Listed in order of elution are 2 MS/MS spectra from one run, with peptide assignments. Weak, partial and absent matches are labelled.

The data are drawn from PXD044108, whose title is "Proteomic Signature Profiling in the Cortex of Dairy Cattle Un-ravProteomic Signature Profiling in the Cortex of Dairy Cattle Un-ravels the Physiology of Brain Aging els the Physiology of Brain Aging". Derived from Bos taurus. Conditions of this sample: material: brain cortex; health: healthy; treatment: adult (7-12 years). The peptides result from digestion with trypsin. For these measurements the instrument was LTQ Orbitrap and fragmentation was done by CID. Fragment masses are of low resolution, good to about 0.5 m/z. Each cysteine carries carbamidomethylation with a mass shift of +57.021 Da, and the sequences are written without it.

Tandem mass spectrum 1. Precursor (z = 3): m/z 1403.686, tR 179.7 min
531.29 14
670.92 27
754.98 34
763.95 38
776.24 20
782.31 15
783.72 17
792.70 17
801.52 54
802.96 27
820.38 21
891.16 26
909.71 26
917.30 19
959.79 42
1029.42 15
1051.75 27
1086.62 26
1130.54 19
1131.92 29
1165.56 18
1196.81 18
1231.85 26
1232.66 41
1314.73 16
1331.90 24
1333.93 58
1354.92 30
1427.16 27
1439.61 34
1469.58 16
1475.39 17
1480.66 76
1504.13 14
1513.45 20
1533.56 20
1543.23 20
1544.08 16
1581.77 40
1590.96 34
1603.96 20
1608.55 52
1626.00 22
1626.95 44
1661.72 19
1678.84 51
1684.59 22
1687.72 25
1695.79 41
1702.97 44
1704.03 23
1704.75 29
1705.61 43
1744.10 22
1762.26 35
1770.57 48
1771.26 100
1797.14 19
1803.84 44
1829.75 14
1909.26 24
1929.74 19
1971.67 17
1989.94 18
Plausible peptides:
* QFLLDSGYFSDN[Deamidated]ILCHFCASMISGLVTTAASMPVDIVK [0.35]
* QFLLDSGYFSDNILCHFCASMISGLVTTAASMPVDIVK via the M+1 peak [0.20]
Fragment matches, assuming the first:
531.29 14 ?
670.92 27 ?
754.98 34 ?
763.95 38 ?
776.24 20 ?
782.31 15 ?
783.72 17 y7-18
792.70 17 ?
801.52 54 y7
802.96 27 ?
820.38 21 ?
891.16 26 ?
909.71 26 ?
917.30 19 y18^2
959.79 42 y9
1029.42 15 ?
1051.75 27 ?
1086.62 26 ?
1130.54 19 ?
1131.92 29 y11
1165.56 18 ?
1196.81 18 ?
1231.85 26 ?
1232.66 41 y12
1314.73 16 y13-17
1331.90 24 y13
1333.93 58 ?
1354.92 30 y25^2 or b23^2
1427.16 27 ?
1439.61 34 b25^2
1469.58 16 ?
1475.39 17 ?
1480.66 76 ?
1504.13 14 ?
1513.45 20 ?
1533.56 20 ?
1543.23 20 ?
1544.08 16 ?
1581.77 40 ?
1590.96 34 ?
1603.96 20 ?
1608.55 52 ?
1626.00 22 b29^2
1626.95 44 ?
1661.72 19 b30^2
1678.84 51 ?
1684.59 22 ?
1687.72 25 ?
1695.79 41 ?
1702.97 44 ?
1704.03 23 ?
1704.75 29 b31^2
1705.61 43 ?
1744.10 22 ?
1762.26 35 ?
1770.57 48 b32^2
1771.26 100 ?
1797.14 19 y33^2
1803.84 44 ?
1829.75 14 ?
1909.26 24 ?
1929.74 19 ?
1971.67 17 ?
1989.94 18 ?

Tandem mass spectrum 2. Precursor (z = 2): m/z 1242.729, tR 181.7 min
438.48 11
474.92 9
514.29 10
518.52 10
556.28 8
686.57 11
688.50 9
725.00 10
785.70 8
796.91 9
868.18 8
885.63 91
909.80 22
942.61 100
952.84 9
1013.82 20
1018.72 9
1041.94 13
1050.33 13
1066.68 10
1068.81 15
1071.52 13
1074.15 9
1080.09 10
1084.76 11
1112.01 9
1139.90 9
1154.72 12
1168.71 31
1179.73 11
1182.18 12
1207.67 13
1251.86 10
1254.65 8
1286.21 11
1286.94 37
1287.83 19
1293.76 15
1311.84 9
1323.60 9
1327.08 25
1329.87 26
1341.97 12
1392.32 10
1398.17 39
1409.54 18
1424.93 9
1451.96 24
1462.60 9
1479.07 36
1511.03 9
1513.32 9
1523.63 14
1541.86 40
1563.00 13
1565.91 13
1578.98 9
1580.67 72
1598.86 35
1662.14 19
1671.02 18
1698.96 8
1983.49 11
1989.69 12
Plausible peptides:
* TVSQAAALGSSIATALVGGLITGAILK via the M+1 peak [0.90]
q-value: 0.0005
Fragment matches:
438.48 11 ?
474.92 9 ?
514.29 10 ?
518.52 10 ?
556.28 8 ?
686.57 11 ?
688.50 9 ?
725.00 10 ?
785.70 8 ?
796.91 9 ?
868.18 8 ?
885.63 91 y9
909.80 22 ?
942.61 100 y10
952.84 9 ?
1013.82 20 ?
1018.72 9 ?
1041.94 13 y11
1050.33 13 ?
1066.68 10 ?
1068.81 15 b12-18
1071.52 13 ?
1074.15 9 ?
1080.09 10 ?
1084.76 11 ?
1112.01 9 ?
1139.90 9 ?
1154.72 12 y12
1168.71 31 ?
1179.73 11 ?
1182.18 12 ?
1207.67 13 ?
1251.86 10 ?
1254.65 8 ?
1286.21 11 ?
1286.94 37 ?
1287.83 19 ?
1293.76 15 ?
1311.84 9 b15-18
1323.60 9 ?
1327.08 25 y14
1329.87 26 b15
1341.97 12 ?
1392.32 10 ?
1398.17 39 y15
1409.54 18 ?
1424.93 9 b16-18
1451.96 24 ?
1462.60 9 ?
1479.07 36 ?
1511.03 9 y16
1513.32 9 ?
1523.63 14 ?
1541.86 40 b17
1563.00 13 ?
1565.91 13 ?
1578.98 9 ?
1580.67 72 ?
1598.86 35 b18
1662.14 19 ?
1671.02 18 ?
1698.96 8 ?
1983.49 11 ?
1989.69 12 ?